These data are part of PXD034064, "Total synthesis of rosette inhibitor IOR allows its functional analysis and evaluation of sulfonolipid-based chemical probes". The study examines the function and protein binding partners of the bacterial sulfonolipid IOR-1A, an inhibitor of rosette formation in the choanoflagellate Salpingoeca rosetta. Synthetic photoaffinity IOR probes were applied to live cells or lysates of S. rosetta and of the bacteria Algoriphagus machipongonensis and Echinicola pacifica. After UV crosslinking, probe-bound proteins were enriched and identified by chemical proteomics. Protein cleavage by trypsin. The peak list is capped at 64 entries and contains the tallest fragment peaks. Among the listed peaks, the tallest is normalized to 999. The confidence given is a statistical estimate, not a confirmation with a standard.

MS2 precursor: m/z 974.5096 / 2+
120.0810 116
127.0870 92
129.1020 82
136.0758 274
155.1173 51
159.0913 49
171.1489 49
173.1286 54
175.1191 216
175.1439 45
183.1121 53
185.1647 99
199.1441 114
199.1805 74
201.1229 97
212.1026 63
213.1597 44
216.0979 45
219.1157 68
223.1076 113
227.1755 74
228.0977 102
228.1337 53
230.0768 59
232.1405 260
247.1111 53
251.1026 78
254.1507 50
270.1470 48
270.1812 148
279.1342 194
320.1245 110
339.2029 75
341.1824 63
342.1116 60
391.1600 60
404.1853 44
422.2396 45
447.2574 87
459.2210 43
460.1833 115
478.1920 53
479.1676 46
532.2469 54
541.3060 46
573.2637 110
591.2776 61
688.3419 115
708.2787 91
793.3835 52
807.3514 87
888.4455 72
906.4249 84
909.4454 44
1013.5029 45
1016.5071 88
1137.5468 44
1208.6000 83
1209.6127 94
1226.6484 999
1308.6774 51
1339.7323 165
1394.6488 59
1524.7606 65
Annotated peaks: 175.1191 -> y1 +R, 232.1405 -> y2 +G, 404.1853 -> y4 +GD, 532.2469 -> y5 +Q, 688.3419 -> y7 +GV, 888.4455 -> y9 +TV, 1016.5071 -> y10 +Q, 1226.6484 -> y12 +PI, 1339.7323 -> y13 +L, 251.1026 -> b2 +SY, 1209.6127 -> y12-NH3, 320.1245 -> b3-H2O, 391.1600 -> b4-H2O, 478.1920 -> b5-H2O, 591.2776 -> b6-H2O, 223.1076 -> a2, 173.1286 -> int SL-CO, 183.1121 -> int SL-H2O, 199.1805 -> int LL-CO, 201.1229 -> int SL, 227.1755 -> int LL, 228.1337 -> int VQ, 230.0768 -> int GDG, 339.2029 -> int PIQ, 136.0758 -> Y immonium
Peptide: SYSASLLPIQTVGVQGDGR
Conf.: 0.99
Precursor mass error: -0.8 ppm | Share of listed intensity explained: 55% | Bond coverage: 10 of 18